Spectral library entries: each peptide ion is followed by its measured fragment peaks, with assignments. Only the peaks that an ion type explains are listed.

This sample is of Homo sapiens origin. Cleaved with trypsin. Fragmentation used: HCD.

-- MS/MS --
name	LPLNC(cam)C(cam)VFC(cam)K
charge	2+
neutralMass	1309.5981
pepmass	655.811
	m=120.08 h=705 = F immonium
	m=129.10 h=298 = y1-H2O
	m=130.09 h=120 = y1-NH3
	m=133.04 h=118 = C(cam) immonium
	m=147.11 h=258 = y1
	m=183.15 h=702 = a2
	m=211.15 h=521 = b2
	m=307.15 h=371 = y2
	m=325.19 h=119 = int PLN
	m=454.21 h=304 = y3
	m=553.28 h=94 = y4
	m=599.27 h=1000 = y9²⁺
	m=713.31 h=130 = y5
	m=857.41 h=99 = b7
	m=873.34 h=230 = y6
	m=987.39 h=682 = y7
	m=1100.47 h=361 = y8
	m=1197.54 h=153 = y9
Probability correct: 99%

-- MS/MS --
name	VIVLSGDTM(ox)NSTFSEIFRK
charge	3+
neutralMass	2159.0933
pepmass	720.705
	m=185.17 h=1000 = a2
	m=213.16 h=764 = b2
	m=260.09 h=27 = int SGD
	m=282.18 h=50 = int VLS-H2O
	m=300.19 h=40 = int VLS
	m=303.21 h=59 = y2
	m=312.23 h=194 = b3
	m=361.14 h=24 = int SGDT
	m=450.28 h=107 = y3
	m=563.37 h=117 = y4
	m=692.41 h=57 = y5
	m=706.86 h=64 = y12-CH4SO²⁺
	m=738.86 h=64 = y12²⁺
	m=779.44 h=157 = y6
	m=792.89 h=31 = y14-CH4SO²⁺
	m=824.89 h=34 = y14²⁺
	m=836.40 h=101 = y15-CH4SO²⁺
	m=859.89 h=30 = y15-NH3²⁺
	m=868.40 h=85 = y15²⁺
	m=892.94 h=43 = y16-CH4SO²⁺
	m=924.95 h=54 = y16²⁺
	m=926.51 h=142 = y7
	m=942.48 h=54 = y17-CH4SO²⁺
	m=974.48 h=43 = y17²⁺
	m=1027.56 h=134 = y8
	m=1114.59 h=110 = y9
	m=1211.61 h=34 = y10-NH3
	m=1228.64 h=97 = y10
	m=1311.67 h=29 = y11-CH4SO
Probability correct: 99%